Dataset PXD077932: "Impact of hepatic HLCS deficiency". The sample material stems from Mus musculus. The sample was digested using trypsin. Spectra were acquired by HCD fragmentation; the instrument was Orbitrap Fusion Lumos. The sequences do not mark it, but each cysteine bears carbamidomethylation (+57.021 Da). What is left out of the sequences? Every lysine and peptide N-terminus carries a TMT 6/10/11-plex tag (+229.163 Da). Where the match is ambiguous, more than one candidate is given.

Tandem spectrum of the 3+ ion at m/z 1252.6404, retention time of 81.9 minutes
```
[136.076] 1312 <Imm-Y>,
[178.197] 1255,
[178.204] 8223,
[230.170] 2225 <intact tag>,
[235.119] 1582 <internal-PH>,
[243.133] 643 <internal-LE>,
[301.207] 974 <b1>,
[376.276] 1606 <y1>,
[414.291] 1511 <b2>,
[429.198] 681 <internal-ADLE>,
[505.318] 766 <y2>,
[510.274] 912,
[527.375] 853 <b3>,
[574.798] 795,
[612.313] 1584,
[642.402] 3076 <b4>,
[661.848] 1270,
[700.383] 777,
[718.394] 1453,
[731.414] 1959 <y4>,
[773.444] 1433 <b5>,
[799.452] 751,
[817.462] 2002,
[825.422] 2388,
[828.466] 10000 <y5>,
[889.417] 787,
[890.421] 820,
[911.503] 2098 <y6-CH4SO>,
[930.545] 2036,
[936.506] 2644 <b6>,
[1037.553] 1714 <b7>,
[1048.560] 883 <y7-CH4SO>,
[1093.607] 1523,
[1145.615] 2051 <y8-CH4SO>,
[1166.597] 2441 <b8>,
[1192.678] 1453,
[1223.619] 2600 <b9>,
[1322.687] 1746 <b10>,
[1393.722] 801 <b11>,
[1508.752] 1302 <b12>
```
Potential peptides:
  AIIDMYTEGVADLEIMILYYPHM[Oxidation]PPEEK	60%
  AIIDMYTEGVADLEIM[Oxidation]ILYYPHMPPEEK	40%
The fragments leave the site open.
Protein: Glutathione S-transferase A3 (Gsta3, P30115) | Measured neutral mass: 3754.899 Da